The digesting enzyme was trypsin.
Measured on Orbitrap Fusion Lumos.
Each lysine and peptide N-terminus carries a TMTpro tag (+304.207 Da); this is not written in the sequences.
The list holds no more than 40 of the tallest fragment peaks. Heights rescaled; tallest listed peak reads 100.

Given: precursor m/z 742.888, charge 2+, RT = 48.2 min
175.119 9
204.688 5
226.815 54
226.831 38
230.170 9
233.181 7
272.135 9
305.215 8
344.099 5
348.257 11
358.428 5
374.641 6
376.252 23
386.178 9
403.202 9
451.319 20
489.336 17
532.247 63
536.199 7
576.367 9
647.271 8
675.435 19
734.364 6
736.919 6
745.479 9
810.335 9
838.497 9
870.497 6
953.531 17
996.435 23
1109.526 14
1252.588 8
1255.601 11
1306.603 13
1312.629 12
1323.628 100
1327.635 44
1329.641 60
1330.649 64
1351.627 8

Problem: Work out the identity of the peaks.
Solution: 175.119 y(1)+ +R, 403.202 y(3)+ +NN, 532.247 y(4)+ +E, 647.271 y(5)+ +D, 810.335 y(6)+ +Y, 996.435 y(8)+ +SV, 1109.526 y(9)+ +I, 376.252 b(1)+ +A, 489.336 b(2)+ +I, 576.367 b(3)+ +S, 675.435 b(4)+ +V, 838.497 b(5)+ +Y, 953.531 b(6)+ +D, 272.135 y(2)-NH3+, 386.178 y(3)-NH3+, 348.257 a(1)+, 734.364 prec-NH3++, 305.215 cleaved tag

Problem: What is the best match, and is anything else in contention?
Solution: AISVYDENNR
Conf.: 0.99
Lower-ranked matches: none found

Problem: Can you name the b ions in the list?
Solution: b1, b2, b3, b4, b5 and b6.

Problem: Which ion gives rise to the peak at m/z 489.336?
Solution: The annotation at m/z 489.336 is b(2)+, which stands for the first 2 residues (AI), charge 1+.